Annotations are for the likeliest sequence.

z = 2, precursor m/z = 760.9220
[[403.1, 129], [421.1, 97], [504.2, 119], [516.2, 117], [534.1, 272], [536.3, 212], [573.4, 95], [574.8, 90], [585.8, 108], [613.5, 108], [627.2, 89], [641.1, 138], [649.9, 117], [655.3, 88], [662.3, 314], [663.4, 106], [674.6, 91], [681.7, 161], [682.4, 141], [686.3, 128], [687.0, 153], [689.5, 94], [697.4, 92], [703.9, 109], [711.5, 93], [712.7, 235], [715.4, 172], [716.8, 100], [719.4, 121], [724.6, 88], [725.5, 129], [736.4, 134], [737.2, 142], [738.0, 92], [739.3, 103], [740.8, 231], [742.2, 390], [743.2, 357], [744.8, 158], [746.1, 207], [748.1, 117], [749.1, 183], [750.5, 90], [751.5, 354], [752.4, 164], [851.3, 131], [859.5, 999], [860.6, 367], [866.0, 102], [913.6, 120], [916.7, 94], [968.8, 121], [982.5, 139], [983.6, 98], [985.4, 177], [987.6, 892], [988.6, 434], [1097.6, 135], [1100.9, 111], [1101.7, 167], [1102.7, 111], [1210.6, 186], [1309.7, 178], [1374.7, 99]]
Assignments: {"536.3": "y4", "859.5": "y7 +PII", "987.6": "y8 +Q", "421.1": "b4", "534.1": "b5 +I", "662.3": "b6 +Q", "985.4": "b9 +PII", "1374.7": "b12 +EFI", "403.1": "b4-H2O", "516.2": "b5-H2O", "1097.6": "b10-NH3", "751.5": "p-H2O++", "663.4": "b6 M+1", "860.6": "y7 M+1", "988.6": "y8 M+1"}
Assignment: SAFDIQPIIEFIK
Assignment confidence: firm
Modified residues: none
Precursor mass error: +0.5 ppm
From protein: protein disulfide-isomerase (KP509_37G065900, A0A8T2Q9V1)
Species: Ceratopteris richardii
Neutral mass: 1519.829 Da
Order not fixed by the main ion series: S1-D4, P7-I9, E10-I12

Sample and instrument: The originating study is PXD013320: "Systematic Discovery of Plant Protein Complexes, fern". The sample was prepared from Ceratopteris richardii. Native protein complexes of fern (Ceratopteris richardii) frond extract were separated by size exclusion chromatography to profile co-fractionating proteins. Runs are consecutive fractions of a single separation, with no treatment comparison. The sample: run type: fraction series; material: frond extract; extract: native extract, size exclusion chromatography. Cleavage enzyme: trypsin. Data acquired on Orbitrap Fusion. Fragments were measured at unit resolution, so match them within 0.5 m/z.